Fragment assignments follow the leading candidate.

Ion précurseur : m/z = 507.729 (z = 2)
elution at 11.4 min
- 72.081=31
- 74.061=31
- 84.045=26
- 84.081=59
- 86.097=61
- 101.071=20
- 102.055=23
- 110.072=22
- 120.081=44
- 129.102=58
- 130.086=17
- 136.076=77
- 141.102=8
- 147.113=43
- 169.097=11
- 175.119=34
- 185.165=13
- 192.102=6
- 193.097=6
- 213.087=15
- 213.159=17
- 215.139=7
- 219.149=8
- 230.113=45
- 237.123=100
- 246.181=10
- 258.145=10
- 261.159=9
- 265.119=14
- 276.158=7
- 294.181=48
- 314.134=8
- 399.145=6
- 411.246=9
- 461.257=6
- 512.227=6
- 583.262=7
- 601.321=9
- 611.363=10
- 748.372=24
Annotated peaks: 86.097 is L/I immonium, 110.072 is H immonium, 213.087 is y(2)-NH3, 230.113 is y(2), 399.145 is b(3), 512.227 is b(4), 583.262 is b(5)
Top hit: SC(pam)HLAMAPN - favoured, 65%; else none of these - outside chance, 35%
Precursor neutral mass: 1013.443 Da

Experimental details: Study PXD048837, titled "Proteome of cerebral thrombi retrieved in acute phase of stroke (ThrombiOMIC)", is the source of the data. The sample material stems from Homo sapiens. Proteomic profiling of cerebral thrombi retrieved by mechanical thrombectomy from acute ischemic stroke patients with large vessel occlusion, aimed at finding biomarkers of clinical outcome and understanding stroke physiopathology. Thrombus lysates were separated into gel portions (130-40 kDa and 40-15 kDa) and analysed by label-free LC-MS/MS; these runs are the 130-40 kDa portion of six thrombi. Recorded for this sample: material: cerebral thrombus; clinical group: acute ischemic stroke with large vessel occlusion; treatment: mechanical thrombectomy; extract: gel portion 130-40 kDa, in-gel tryptic digest. Digest: trypsin. The fragmentation method was HCD, and the measurements were made on Q Exactive.